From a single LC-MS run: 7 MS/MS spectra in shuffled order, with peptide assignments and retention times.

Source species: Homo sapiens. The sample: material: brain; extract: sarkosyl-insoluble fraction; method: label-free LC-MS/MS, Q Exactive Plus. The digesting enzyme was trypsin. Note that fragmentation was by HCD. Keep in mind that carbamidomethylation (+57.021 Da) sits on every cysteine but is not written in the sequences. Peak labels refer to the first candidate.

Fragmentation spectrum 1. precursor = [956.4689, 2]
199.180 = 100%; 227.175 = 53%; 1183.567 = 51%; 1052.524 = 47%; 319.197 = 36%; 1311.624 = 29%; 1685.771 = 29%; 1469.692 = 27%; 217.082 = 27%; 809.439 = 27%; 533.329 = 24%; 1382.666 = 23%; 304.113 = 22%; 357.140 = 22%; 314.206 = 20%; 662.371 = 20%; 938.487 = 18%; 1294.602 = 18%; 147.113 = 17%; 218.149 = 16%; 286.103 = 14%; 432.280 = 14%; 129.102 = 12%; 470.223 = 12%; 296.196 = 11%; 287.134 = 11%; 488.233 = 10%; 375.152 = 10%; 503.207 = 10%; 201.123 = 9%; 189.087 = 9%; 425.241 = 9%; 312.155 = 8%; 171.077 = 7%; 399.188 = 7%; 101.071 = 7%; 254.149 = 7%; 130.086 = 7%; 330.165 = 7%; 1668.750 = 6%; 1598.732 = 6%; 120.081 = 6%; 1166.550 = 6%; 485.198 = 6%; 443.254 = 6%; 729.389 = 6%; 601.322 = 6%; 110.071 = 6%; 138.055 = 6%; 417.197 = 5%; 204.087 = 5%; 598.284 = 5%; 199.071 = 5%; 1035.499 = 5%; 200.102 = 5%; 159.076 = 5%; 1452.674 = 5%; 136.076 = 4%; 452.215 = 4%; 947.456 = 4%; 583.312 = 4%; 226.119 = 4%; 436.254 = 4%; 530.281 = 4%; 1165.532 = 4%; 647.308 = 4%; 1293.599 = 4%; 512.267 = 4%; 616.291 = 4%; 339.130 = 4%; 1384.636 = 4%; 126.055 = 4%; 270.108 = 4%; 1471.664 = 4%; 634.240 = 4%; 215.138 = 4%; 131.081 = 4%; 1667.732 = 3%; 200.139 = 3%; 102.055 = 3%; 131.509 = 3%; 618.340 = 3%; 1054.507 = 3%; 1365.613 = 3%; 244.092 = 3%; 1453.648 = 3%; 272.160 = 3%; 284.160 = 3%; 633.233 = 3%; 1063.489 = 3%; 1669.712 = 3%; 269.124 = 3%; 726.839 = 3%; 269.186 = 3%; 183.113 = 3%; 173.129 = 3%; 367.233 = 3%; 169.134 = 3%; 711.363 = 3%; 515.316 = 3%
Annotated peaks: y1 at 147.113, y2 at 218.149, y3 at 319.197, y4 at 432.280, y5 at 533.329, y6 at 662.371, y7 at 809.439, y8 at 938.487, y9 at 1052.524, y10 at 1183.567, y11 at 1311.624, y12 at 1382.666, y13 at 1469.692, y14 at 1598.732, y15 at 1685.771, b2 at 227.175, b3 at 314.206, b4 at 443.254, b5 at 530.281, b6 at 601.322, y1-H2O at 129.102, y1-NH3 at 130.086, y2-H2O at 200.139, y2-NH3 at 201.123, y5-H2O at 515.316, y9-NH3 at 1035.499, y11-NH3 at 1294.602, y11-H2O++ at 647.308, y13-NH3 at 1452.674, y13-NH3++ at 726.839, y15-NH3 at 1668.750, b3-H2O at 296.196, b4-H2O at 425.241, b5-H2O at 512.267, b6-H2O at 583.312, b7-H2O at 711.363, a2 at 199.180, internal SA-CO at 131.081, internal SA at 159.076, internal SE-CO at 189.087, internal SE-H2O at 199.071, internal AQ at 200.102, internal TL at 215.138, internal SE at 217.082, internal NE at 244.092, internal SAQ-H2O at 269.124, internal SES-H2O at 286.103, internal SAQ at 287.134, internal SES at 304.113, internal ISE-H2O at 312.155, internal ISE at 330.165, internal SESA at 375.152, internal ISES at 417.197, imm. Q at 101.071, imm. E at 102.055, imm. F at 120.081
Hits:
  IISESAQMNEFETLTAK (99%)
RT (min): 140.6

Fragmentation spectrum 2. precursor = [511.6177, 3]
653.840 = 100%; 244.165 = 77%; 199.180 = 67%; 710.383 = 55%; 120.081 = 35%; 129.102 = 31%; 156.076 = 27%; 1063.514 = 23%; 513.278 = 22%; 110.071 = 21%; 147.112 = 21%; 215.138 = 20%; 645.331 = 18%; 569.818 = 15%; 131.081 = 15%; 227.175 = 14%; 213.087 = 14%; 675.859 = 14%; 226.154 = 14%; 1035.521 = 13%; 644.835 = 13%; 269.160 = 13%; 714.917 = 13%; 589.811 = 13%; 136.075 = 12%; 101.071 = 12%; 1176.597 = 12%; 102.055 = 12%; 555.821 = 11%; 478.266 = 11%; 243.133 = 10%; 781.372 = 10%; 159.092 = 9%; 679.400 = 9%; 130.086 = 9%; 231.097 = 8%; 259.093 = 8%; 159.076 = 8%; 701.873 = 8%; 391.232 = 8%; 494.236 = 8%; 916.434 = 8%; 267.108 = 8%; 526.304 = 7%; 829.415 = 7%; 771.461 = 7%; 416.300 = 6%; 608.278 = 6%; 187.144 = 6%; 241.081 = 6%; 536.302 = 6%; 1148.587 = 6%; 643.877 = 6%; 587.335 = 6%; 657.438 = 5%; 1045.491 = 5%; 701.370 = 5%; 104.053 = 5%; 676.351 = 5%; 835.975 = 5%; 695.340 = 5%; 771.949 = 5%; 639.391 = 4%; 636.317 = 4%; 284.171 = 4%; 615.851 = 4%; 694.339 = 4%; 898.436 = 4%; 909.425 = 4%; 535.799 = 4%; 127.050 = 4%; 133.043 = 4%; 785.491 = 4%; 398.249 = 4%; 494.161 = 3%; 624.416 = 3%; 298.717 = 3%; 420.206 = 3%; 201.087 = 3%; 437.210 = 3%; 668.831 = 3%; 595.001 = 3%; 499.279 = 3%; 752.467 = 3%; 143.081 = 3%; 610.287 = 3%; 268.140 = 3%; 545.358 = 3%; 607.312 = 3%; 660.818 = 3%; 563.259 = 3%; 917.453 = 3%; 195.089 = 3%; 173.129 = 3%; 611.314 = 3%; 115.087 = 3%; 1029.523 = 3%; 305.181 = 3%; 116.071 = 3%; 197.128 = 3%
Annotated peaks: y1 at 147.112, y2 at 244.165, y3 at 391.232, y4 at 478.266, y5 at 607.312, y6 at 694.339, y7 at 781.372, y8 at 909.425, y10++ at 589.811, y11++ at 653.840, y12++ at 710.383, b2 at 227.175, b5 at 624.416, y1-H2O at 129.102, y1-NH3 at 130.086, y2-H2O at 226.154, y11-H2O++ at 644.835, y11-NH3++ at 645.331, y12-H2O++ at 701.370, y12-NH3++ at 701.873, a2 at 199.180, internal LQR at 398.249, imm. Q at 101.071, imm. E at 102.055, imm. F at 120.081
Hits:
  LLQRIQSSESFPK (99%)
RT (min): 82.1

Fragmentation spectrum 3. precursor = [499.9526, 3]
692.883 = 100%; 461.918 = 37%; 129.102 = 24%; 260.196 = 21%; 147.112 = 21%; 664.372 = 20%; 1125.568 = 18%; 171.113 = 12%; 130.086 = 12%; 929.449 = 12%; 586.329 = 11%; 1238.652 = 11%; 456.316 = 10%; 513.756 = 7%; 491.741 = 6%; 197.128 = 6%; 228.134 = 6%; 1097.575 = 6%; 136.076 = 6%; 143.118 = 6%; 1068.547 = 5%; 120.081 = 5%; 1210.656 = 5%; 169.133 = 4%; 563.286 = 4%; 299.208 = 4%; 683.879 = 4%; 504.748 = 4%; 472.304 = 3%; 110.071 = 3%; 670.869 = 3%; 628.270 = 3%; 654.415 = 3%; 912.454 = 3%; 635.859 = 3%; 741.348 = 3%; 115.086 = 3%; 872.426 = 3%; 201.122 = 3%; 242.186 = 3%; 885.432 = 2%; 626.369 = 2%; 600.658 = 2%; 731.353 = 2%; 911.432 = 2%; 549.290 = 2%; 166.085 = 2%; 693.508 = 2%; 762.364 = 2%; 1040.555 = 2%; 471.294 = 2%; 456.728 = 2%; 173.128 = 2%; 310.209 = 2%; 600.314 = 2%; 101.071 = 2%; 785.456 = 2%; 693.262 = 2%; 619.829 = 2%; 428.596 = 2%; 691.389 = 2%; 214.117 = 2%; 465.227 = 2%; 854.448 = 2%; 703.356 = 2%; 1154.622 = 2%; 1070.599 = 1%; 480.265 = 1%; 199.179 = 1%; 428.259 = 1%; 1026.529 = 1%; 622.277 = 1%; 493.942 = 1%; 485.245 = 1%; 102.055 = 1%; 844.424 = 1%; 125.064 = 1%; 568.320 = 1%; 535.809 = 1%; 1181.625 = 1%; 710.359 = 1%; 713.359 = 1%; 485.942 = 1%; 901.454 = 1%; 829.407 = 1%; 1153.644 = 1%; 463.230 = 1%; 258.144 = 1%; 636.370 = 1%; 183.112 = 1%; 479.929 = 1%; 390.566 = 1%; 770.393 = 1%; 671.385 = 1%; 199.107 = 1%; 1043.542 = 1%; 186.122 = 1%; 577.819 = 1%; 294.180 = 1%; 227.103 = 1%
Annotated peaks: y1 at 147.112, y2 at 260.196, y4 at 456.316, y6 at 654.415, y7 at 785.456, y9 at 1070.599, y9++ at 535.809, y10++ at 586.329, y11++ at 635.859, y12++ at 664.372, y13++ at 692.883, b2 at 171.113, b3 at 228.134, b8 at 844.424, b12 at 1238.652, b12++ at 619.829, y1-H2O at 129.102, y1-NH3 at 130.086, y2-H2O at 242.186, y10-H2O at 1153.644, y10-NH3 at 1154.622, y10-NH3++ at 577.819, y13-H2O++ at 683.879, a2 at 143.118, a12 at 1210.656, internal PV-CO at 169.133, internal VT-CO at 173.128, internal VT-H2O at 183.112, internal PV at 197.128, internal PT at 199.107, internal VT at 201.122, internal GGV at 214.117, internal GVT at 258.144, internal PVI at 310.209, imm. E at 102.055
Hits:
  IGGVTERMPTPVIK (99%)
RT (min): 102.0

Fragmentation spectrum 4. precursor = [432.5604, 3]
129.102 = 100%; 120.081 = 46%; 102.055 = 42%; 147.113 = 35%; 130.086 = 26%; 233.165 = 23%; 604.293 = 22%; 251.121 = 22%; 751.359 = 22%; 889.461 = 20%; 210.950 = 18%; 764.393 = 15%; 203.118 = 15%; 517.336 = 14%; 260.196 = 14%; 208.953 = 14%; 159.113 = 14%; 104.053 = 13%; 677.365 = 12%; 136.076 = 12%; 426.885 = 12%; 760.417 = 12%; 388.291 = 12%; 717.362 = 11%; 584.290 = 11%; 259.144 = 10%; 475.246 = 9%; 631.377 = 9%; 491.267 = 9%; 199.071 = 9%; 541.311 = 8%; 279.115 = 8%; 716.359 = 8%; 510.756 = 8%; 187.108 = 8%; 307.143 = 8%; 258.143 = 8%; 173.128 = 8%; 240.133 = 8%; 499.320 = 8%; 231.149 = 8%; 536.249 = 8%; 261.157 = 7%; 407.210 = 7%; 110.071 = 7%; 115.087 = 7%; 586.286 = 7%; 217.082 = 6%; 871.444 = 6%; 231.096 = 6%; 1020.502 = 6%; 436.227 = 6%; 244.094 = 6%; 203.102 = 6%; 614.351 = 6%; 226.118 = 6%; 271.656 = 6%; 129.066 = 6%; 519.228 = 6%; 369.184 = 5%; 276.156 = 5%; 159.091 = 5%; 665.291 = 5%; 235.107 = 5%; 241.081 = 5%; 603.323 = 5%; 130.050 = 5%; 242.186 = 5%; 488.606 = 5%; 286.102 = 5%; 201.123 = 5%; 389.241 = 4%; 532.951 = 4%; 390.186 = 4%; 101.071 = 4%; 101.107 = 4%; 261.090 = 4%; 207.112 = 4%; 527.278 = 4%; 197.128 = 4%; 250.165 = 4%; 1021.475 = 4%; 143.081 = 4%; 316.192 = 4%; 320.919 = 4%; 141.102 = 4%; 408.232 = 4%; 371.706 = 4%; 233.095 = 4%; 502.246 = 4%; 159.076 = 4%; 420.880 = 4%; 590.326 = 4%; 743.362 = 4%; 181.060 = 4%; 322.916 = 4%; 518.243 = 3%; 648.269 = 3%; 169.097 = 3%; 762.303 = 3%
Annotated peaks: y1 at 147.113, y2 at 260.196, y3 at 388.291, y4 at 517.336, y5 at 631.377, y5++ at 316.192, y6 at 760.417, y7 at 889.461, y8 at 1020.502, y8++ at 510.756, y9++ at 584.290, b3 at 407.210, b4 at 536.249, b5 at 665.291, y1-H2O at 129.102, y1-NH3 at 130.086, y2-H2O at 242.186, y4-H2O at 499.320, y4-H2O++ at 250.165, y5-NH3 at 614.351, y6-H2O++ at 371.706, y7-H2O at 871.444, y7-H2O++ at 436.227, y8-NH3++ at 502.246, b2-NH3 at 259.144, b3-NH3 at 390.186, b4-H2O at 518.243, b4-NH3 at 519.228, b5-NH3 at 648.269, b6-NH3 at 762.303, a1 at 101.107, precursor-NH3+++ at 426.885, imm. E at 102.055, imm. M at 104.053, imm. F at 120.081
Hits:
  KFMEENEKLK (99%)
RT (min): 29.8

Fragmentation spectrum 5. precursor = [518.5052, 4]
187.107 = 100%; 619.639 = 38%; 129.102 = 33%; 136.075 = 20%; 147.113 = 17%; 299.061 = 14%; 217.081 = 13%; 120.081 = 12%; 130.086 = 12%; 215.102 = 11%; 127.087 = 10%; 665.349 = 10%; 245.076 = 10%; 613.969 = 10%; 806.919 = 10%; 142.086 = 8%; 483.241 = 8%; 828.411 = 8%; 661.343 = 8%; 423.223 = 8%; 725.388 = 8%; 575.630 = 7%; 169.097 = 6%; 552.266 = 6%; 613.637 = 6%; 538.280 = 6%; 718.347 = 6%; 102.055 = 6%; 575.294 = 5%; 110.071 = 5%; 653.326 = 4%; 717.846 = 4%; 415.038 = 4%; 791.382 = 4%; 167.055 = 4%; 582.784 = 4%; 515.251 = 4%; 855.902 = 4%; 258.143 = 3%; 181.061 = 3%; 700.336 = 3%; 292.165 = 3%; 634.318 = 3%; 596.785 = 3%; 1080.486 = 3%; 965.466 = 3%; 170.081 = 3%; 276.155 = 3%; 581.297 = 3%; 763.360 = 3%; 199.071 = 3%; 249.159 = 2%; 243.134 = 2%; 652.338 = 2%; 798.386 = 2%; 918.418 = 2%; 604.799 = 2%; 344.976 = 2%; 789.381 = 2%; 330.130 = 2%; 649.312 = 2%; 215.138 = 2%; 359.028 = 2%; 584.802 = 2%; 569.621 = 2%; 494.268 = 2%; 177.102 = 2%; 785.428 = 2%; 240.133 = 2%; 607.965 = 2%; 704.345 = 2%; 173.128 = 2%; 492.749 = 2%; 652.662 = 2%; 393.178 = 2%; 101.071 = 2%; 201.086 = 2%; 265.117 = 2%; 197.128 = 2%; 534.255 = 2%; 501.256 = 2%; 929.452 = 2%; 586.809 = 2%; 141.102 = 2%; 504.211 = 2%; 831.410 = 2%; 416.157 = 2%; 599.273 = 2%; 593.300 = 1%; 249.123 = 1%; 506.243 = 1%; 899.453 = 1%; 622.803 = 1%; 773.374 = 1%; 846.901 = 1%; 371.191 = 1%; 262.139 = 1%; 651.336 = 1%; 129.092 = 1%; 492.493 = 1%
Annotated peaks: y1 at 147.113, y2 at 276.155, y3 at 423.223, y4 at 552.266, y5 at 665.349, y6 at 828.411, y7 at 965.466, y7++ at 483.241, y9++ at 604.799, y10++ at 661.343, y11++ at 725.388, y12++ at 806.919, y12+++ at 538.280, y13+++ at 581.297, y14+++ at 619.639, y15+++ at 652.662, b2 at 215.102, b3 at 330.130, y1-H2O at 129.102, y1-NH3 at 130.086, y2-H2O at 258.143, y4-H2O at 534.255, y10-H2O++ at 652.338, a2 at 187.107, internal LE-CO at 215.138, internal DE-CO at 217.081, internal LE at 243.134, internal DE at 245.076, internal YK at 292.165, internal DHY at 416.157, internal LKDH at 494.268, imm. E at 102.055, imm. H at 110.071, imm. F at 120.081, imm. Y at 136.075
Hits:
  DVDEYKLKDHYLEFEK (99%)
RT (min): 108.0

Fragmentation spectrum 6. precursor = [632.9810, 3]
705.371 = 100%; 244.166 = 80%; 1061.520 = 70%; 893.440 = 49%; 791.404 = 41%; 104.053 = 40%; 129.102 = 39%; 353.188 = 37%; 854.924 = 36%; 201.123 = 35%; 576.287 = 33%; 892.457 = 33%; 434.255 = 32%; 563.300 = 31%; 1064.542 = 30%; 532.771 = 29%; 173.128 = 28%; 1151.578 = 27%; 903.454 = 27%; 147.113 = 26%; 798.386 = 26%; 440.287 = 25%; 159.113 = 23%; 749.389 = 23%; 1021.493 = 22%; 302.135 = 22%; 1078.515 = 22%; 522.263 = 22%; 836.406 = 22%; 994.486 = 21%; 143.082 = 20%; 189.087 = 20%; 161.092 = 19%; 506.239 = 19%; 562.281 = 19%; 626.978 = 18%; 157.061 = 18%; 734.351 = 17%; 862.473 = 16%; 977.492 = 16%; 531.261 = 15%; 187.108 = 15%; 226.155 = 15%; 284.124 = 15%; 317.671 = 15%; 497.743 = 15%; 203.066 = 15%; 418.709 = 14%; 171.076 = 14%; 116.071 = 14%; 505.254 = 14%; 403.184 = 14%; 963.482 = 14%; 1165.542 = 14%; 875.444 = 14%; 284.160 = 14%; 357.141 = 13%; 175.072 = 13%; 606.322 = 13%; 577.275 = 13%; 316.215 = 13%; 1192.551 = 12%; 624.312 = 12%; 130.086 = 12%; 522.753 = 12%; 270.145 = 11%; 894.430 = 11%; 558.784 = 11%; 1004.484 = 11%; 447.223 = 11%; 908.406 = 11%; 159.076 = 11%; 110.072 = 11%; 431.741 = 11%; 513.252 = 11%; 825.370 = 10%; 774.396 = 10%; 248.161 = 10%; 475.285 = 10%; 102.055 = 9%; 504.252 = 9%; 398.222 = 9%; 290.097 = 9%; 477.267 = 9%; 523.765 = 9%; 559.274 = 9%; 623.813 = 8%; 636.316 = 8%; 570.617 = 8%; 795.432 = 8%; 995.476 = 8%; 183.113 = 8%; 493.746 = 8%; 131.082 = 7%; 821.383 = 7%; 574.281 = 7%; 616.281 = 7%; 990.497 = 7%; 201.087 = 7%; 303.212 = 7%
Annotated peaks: y1 at 147.113, y2 at 303.212, y3 at 434.255, y4 at 563.300, y5++ at 317.671, y6 at 705.371, y6++ at 353.188, y7 at 836.406, y7++ at 418.709, y8 at 893.440, y8++ at 447.223, y9 at 994.486, y9++ at 497.743, y13++ at 734.351, y14++ at 798.386, y15++ at 854.924, b2 at 189.087, b8 at 903.454, b9 at 1004.484, b10 at 1061.520, b10++ at 531.261, b11 at 1192.551, y1-H2O at 129.102, y1-NH3 at 130.086, b2-H2O at 171.076, b3-H2O at 284.160, b9-H2O++ at 493.746, b10-H2O++ at 522.263, b10-NH3++ at 522.753, a2 at 161.092, precursor-H2O+++ at 626.978, internal TG-CO at 131.082, internal AA at 143.082, internal TG at 159.076, internal AE at 201.087, imm. E at 102.055, imm. M at 104.053
Hits:
  STIQRSTETGMAAEMRK (99%)
Further peaks fit a co-eluting peptide: ISSDLDGHPVPK (2+), giving b2 at 201.123, y2 at 244.166, b4 at 403.184, y4 at 440.287, y7 at 749.389, b8 at 825.370, y8 at 862.473, b10 at 1021.493, y10 at 1064.542
RT (min): 44.8

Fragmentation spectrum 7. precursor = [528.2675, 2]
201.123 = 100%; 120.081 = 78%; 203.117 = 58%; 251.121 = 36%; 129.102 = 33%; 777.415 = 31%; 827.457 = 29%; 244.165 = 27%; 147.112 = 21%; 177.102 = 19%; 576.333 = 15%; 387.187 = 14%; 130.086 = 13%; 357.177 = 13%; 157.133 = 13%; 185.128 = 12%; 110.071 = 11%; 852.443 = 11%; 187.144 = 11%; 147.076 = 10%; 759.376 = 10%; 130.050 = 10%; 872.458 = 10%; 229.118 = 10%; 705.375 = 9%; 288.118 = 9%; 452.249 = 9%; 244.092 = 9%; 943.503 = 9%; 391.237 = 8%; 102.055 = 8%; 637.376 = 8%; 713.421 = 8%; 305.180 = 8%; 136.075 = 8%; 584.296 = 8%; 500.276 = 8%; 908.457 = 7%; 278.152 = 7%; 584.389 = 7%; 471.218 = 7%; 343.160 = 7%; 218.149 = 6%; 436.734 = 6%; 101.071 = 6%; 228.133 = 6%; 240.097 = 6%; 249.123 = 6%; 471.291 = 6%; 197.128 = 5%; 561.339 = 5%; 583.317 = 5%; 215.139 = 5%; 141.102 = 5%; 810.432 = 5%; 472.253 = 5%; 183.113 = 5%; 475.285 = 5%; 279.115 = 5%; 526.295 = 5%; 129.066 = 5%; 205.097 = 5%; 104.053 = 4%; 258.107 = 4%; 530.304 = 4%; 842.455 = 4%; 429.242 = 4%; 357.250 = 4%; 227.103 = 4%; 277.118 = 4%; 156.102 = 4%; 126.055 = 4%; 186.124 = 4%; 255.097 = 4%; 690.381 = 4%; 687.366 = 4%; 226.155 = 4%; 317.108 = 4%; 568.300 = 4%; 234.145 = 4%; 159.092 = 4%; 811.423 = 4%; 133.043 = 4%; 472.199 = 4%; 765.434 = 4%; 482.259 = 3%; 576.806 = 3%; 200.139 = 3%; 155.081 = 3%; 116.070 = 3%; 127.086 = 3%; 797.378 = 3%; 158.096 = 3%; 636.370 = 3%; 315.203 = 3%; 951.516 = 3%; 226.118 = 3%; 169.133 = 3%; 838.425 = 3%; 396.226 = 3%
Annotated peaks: y1 at 147.112, y2 at 278.152, y3 at 391.237, y5 at 561.339, y6 at 690.381, y7 at 777.415, y8 at 908.457, b2 at 279.115, y1-H2O at 129.102, y1-NH3 at 130.086, a2 at 251.121, internal SEA at 288.118, internal SEAV at 387.187, imm. E at 102.055, imm. M at 104.053, imm. F at 120.081
Hits:
  FMSEAVIMK (99%)
Further peaks fit a co-eluting peptide: DINELNLPK (2+), giving b2 at 229.118, y2 at 244.165, b3 at 343.160, y3 at 357.250, y4 at 471.291, b4 at 472.199, y6 at 713.421, y7 at 827.457
RT (min): 101.7